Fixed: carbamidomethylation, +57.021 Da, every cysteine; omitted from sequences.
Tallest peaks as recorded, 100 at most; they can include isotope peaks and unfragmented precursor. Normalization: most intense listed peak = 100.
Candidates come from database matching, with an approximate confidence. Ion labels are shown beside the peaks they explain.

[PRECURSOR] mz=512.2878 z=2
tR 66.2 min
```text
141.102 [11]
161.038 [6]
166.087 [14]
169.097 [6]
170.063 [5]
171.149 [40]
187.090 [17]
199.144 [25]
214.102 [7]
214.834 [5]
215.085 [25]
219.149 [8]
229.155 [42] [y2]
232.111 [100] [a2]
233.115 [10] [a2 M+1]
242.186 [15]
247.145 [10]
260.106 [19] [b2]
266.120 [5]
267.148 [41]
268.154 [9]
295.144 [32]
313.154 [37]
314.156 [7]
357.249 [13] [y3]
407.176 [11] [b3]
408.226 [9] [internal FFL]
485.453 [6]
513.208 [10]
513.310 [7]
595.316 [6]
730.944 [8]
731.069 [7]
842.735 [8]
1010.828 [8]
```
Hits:
1. CVFFLKPL 95%
PTMs: only the fixed ones
Theoretical neutral mass: 1022.5623 Da
Mass error: -1.2 ppm
Intensity explained: 35%
Bond coverage: 4 of 7
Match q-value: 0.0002
Precursor neutral mass: 1022.561 Da
Residues the ladder does not order: C1-V2, F4-L5, P7-L8

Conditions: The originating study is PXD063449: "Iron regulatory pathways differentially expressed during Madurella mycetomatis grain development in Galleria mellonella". The sample under study is from Madurella mycetomatis. Madurella mycetomatis grain formation was studied in a Galleria mellonella larval infection model by transcriptomics. Recorded for this sample: strain: MM55; material: mycelia; treatment: iron limitation; time: 7 days; medium: iron-deplete yeast nitrogen base with glucose and glutamine, pH 6.5; extract: SDS lysate, FASP tryptic digest. The protease used was trypsin. The spectra come from Q Exactive, and fragmentation was by HCD.